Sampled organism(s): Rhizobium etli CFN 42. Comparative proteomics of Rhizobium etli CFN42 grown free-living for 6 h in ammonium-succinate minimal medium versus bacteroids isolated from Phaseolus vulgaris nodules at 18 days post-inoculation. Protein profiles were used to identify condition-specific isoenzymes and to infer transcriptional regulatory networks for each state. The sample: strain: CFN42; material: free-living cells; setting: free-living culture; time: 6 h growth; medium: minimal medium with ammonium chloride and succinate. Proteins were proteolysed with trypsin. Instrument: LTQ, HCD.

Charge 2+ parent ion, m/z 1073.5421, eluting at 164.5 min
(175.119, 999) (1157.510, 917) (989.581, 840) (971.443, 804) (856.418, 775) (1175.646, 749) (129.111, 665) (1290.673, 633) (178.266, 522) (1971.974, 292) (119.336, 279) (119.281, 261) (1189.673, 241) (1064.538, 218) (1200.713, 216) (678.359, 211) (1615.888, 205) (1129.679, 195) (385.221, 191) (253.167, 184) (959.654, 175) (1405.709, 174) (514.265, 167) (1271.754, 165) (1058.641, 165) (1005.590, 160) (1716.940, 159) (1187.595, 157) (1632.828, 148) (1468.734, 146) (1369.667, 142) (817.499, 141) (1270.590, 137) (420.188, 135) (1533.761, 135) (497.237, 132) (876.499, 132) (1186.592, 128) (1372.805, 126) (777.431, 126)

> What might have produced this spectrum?
* IRDEVQDDADIVVGAIFDR, probability 99%

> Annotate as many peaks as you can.
175.119 -> y(1) | 253.167 -> b(2)-NH3 | 385.221 -> b(3) | 420.188 -> y(3)-NH3 | 497.237 -> b(4)-NH3 | 514.265 -> b(4) | 678.359 -> y(6) | 777.431 -> y(7) | 856.418 -> b(7) | 876.499 -> y(8) | 971.443 -> b(8) | 989.581 -> y(9) | 1064.538 -> prec-H2O^2 | 1157.510 -> b(10) | 1175.646 -> y(11) | 1270.590 -> b(11) | 1290.673 -> y(12) | 1369.667 -> b(12) | 1405.709 -> y(13) | 1468.734 -> b(13) | 1533.761 -> y(14) | 1632.828 -> y(15) | 1971.974 -> b(18)

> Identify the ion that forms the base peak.
That's y(1) at m/z 175.119, in other words the last residue (R), charge 1+.

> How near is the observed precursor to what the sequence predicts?
The error is -0.3 ppm relative to the theoretical m/z of 1073.5424.